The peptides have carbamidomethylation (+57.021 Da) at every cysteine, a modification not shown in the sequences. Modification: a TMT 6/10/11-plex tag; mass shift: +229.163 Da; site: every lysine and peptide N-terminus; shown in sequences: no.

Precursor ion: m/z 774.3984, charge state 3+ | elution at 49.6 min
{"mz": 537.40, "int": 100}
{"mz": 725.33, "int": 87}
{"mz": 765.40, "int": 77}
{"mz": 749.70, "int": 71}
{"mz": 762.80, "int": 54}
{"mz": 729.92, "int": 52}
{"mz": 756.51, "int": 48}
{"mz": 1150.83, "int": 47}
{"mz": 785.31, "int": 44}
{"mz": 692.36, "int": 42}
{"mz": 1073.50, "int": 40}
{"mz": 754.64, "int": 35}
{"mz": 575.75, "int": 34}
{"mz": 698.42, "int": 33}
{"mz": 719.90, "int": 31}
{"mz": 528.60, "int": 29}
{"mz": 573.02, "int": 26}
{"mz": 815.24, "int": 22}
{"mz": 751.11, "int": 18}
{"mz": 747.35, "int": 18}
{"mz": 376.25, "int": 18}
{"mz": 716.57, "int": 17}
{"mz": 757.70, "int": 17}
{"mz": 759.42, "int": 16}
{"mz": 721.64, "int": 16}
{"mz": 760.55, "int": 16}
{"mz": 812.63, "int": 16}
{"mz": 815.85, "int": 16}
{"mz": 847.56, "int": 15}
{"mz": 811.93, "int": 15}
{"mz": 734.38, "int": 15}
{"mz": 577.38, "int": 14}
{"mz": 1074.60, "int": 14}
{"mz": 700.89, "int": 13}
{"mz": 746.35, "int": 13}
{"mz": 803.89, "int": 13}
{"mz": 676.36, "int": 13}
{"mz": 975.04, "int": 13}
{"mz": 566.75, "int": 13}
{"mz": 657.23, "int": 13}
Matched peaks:
mz,ion
376.25,y_1
577.38,y_3
692.36,y_4
1073.50,y_8
537.40,y_8^2
573.02,y_9^2
812.63,y_13^2
698.42,b_5
815.24,b_14^2
575.75,b_10-H3PO4^2
1074.60,y_8 M+1
Proposed peptide: NGILAS[+79.9663]PQSAPGNLDNSK [50%] or NGILASPQS[+79.9663]APGNLDNSK [40%]
Same sequence; the site is what is uncertain.

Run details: The biological source of the sample is Homo sapiens. Recorded for this sample: strain: HEK293T; material: cells; extract: phosphopeptide enrichment (Fe-NTA); fraction: 6. The digest was prepared with trypsin. Setup: Orbitrap Fusion Lumos, CID. Fragment m/z values are accurate only to about 0.5.